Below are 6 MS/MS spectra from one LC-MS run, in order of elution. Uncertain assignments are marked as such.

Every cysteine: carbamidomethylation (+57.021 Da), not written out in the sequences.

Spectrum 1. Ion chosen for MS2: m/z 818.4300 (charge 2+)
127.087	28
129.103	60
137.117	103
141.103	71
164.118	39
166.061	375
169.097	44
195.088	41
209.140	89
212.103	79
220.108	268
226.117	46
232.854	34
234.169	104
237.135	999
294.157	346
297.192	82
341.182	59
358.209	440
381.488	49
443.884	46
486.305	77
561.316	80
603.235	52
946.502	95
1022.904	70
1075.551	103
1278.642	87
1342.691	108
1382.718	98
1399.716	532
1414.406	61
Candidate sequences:
  VHGPGIQ[+0.9840]SGTTNKPNK: 85%
  VHGPGIQSGTTN[+0.9840]KPNK: 5%
Mods: deamidation on Q7
Matched intensity: 67%
Bonds covered: 6 of 15
Organism: Homo sapiens
Precursor neutral mass: 1634.845 Da
Assignments for the first candidate:
* 358.209 = y3
* 486.305 = y4
* 946.502 = y9
* 1075.551 = y10
* 1342.691 = y13
* 1399.716 = y14
* 237.135 = b2
* 294.157 = b3
* 561.316 = b6
* 1278.642 = b13
* 129.103 = y1-H2O
* 341.182 = y3-NH3
* 209.140 = a2
* 195.088 = internal HG
* 212.103 = internal PN

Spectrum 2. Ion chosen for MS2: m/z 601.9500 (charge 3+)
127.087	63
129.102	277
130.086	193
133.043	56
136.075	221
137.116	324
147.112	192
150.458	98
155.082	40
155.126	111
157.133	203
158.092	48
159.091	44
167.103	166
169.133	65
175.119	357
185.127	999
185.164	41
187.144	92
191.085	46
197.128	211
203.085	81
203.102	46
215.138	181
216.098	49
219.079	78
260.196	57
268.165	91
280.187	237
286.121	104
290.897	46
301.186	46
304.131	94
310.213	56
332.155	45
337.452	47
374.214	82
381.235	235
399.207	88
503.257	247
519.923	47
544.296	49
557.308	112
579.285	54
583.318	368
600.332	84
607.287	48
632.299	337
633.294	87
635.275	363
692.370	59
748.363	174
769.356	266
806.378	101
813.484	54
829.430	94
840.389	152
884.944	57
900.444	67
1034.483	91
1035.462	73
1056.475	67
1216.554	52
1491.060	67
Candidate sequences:
  RFDSELSQAHEEAQR isolated at M+1: 65%
  RFDSELSQ[+0.9840]AHEEAQR: 20%
Organism: Homo sapiens
Precursor neutral mass: 1802.828 Da (M+1 peak)
Assignments for the first candidate:
* 175.119 = y1
* 374.214 = y3
* 503.257 = y4
* 632.299 = y5
* 769.356 = y6
* 840.389 = y7
* 635.275 = b5
* 748.363 = b6
* 1034.483 = b9
* 158.092 = y1-NH3

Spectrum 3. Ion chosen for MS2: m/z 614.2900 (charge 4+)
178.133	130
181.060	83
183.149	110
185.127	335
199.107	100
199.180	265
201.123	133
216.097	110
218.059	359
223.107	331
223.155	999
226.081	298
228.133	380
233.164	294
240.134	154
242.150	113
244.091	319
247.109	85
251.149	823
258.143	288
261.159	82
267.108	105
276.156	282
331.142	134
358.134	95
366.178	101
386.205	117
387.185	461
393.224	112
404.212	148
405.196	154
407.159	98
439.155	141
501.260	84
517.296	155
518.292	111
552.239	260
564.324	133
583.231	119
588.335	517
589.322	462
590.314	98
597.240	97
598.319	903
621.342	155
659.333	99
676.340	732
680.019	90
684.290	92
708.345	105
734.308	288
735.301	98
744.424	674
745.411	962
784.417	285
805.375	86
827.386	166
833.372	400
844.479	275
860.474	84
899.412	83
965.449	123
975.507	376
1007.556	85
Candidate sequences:
  HIDCAHVYQNEN[+0.9840]EVGVAIQEK: 40%
  HIDCAHVYQNENEVGVAIQ[+0.9840]EK: 30%
  HIDCAHVYQN[+0.9840]ENEVGVAIQEK: 15%
  HIDCAHVYQ[+0.9840]NENEVGVAIQEK: 5%
Organism: Homo sapiens
Precursor neutral mass: 2453.131 Da
Assignments for the first candidate:
* 276.156 = y2
* 404.212 = y3
* 517.296 = y4
* 588.335 = y5
* 744.424 = y7
* 251.149 = b2
* 366.178 = b3
* 597.240 = b5
* 734.308 = b6
* 833.372 = b7
* 684.290 = b11 2+
* 258.143 = y2-H2O
* 386.205 = y3-H2O
* 387.185 = y3-NH3
* 223.155 = a2
* 805.375 = a7
* 228.133 = internal GVA

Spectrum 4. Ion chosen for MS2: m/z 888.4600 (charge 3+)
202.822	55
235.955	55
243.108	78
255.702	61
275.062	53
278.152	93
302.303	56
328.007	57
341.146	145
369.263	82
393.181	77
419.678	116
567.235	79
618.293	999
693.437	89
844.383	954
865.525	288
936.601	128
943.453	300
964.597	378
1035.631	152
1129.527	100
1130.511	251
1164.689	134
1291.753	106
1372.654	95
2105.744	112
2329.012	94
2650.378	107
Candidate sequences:
  VLRPQVTAVAQQNQGEVPEPQDMK isolated at M+1: 90%
Mods: none
Matched intensity: 75%
Bonds covered: 12 of 23
Organism: Homo sapiens
Precursor neutral mass: 2662.358 Da (M+1 peak)
Assignments:
* 278.152 = y2
* 393.181 = y3
* 618.293 = y5
* 844.383 = y7
* 943.453 = y8
* 1129.527 = y10
* 369.263 = b3
* 693.437 = b6
* 865.525 = b8
* 964.597 = b9
* 1035.631 = b10
* 1291.753 = b12
* 936.601 = a9
* 243.108 = internal QN
* 341.146 = internal PQD

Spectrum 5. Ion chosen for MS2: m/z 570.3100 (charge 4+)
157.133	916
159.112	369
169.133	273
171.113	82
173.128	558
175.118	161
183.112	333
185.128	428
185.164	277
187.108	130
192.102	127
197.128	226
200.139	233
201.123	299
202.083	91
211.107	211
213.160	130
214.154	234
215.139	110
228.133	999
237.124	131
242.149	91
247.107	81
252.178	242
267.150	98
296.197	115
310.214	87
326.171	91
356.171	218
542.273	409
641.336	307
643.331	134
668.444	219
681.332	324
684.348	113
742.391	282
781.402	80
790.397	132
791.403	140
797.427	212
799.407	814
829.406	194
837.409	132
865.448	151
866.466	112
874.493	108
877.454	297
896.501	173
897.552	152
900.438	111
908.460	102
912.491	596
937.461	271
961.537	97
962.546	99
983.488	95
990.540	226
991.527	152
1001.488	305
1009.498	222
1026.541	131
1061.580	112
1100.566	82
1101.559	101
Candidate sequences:
  [+43.0058]-NVKPDQWVKLNLGTVGFYR isolated at M+1: 90%
Mods: carbamylation on the N-terminus
Matched intensity: 21%
Bonds covered: 7 of 18
Organism: Homo sapiens
Precursor neutral mass: 2277.211 Da (M+1 peak)
Assignments:
* 175.118 = y1
* 542.273 = y4
* 641.336 = y5
* 742.391 = y6
* 799.407 = y7
* 912.491 = y8
* 1026.541 = y9
* 781.402 = y7-H2O
* 1009.498 = y9-NH3

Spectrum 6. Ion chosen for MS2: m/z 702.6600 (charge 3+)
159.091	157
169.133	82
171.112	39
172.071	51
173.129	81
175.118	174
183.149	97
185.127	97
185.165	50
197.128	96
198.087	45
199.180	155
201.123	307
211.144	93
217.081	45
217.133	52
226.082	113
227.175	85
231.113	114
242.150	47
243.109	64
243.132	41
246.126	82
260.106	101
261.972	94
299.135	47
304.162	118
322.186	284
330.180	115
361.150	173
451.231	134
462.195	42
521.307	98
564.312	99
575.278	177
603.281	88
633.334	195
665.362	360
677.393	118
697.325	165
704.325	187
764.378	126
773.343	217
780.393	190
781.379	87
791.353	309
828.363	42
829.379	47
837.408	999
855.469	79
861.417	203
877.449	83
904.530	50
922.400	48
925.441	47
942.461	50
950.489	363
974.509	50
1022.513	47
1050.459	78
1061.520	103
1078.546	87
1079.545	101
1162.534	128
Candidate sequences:
  [+42.0106]-M[+15.9949]SQYLESMQIGDTIEFR: 55%
  [+42.0106]-MSQYLESM[+15.9949]QIGDTIEFR: 35%
Organism: Homo sapiens
Precursor neutral mass: 2104.958 Da
Assignments for the first candidate:
* 175.118 = y1
* 322.186 = y2
* 451.231 = y3
* 564.312 = y4
* 665.362 = y5
* 780.393 = y6
* 837.408 = y7
* 950.489 = y8
* 1078.546 = y9
* 1061.520 = y9-NH3
* 704.325 = y12-H2O 2+
* 1079.545 = y9 iso1

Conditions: In terms of species, the sample is from Homo sapiens. Primary stromal cell lysates mixed with a heavy SILAC spike-in standard, digested, fractionated into about 6 fractions and analysed by LC-MS/MS on a Q Exactive Orbitrap. Experimental condition: material: ectopic endometriotic stromal cells; method: SILAC spike-in standard, Q Exactive LC-MS/MS. The protein sample was treated with trypsin for digestion. Fragmentation was carried out by HCD.